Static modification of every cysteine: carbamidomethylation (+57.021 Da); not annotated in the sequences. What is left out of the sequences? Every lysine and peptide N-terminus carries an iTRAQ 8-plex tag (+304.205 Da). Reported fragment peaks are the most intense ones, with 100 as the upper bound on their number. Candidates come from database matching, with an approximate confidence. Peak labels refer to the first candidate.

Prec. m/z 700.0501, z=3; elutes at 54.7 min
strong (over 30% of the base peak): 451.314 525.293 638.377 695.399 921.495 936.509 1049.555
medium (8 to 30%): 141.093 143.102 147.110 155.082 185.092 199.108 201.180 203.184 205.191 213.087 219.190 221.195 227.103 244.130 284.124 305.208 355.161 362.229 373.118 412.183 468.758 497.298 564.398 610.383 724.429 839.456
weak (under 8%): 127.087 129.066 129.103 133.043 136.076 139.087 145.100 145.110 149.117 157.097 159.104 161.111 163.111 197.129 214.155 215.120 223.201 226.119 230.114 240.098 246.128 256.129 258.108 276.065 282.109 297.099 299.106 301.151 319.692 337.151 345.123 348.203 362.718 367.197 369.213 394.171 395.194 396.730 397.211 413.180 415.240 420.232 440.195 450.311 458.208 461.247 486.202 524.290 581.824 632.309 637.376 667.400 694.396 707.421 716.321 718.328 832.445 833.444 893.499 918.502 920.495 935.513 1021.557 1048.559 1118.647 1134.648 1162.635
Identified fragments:
m/z 451.314: y1
m/z 564.398: y2
m/z 724.429: y3
m/z 362.718: y3++
m/z 839.456: y4
m/z 420.232: y4++
m/z 936.509: y5
m/z 468.758: y5++
m/z 362.229: b1
m/z 525.293: b2
m/z 638.377: b3
m/z 695.399: b4
m/z 921.495: b6
m/z 1049.555: b7
m/z 1162.635: b8
m/z 918.502: y5-H2O
m/z 497.298: a2
m/z 610.383: a3
m/z 667.400: a4
m/z 893.499: a6
m/z 1021.557: a7
m/z 1134.648: a8
m/z 127.087: internal-GP-CO
m/z 155.082: internal-GP
m/z 185.092: internal-PD-CO
m/z 199.108: internal-PE-CO
m/z 213.087: internal-PD
m/z 227.103: internal-PE
m/z 230.114: internal-EQ-CO
m/z 240.098: internal-EQ-H2O
m/z 258.108: internal-EQ
m/z 276.065: internal-DC
m/z 284.124: internal-GPE
m/z 337.151: internal-PEQ-H2O
m/z 355.161: internal-PEQ
m/z 373.118: internal-PDC
m/z 412.183: internal-GPEQ
m/z 486.202: internal-LPDC
m/z 133.043: immonium C(cam)
m/z 136.076: immonium Y
Assignment: GYLGPEQLPDCLK
Match probability: 99%
Modified residues: only the fixed ones
Precursor mass error: -5.0 ppm
Matched intensity: 75%
Bond coverage: 11 of 12
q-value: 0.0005
Observed mass: 2097.128 Da
Residues the ladder does not order: P5-E6

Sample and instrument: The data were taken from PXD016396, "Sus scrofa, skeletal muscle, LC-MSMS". Sample: Sus scrofa domesticus. Digestion of the proteins employed trypsin. The instrument was Orbitrap Fusion, and the fragmentation method was HCD.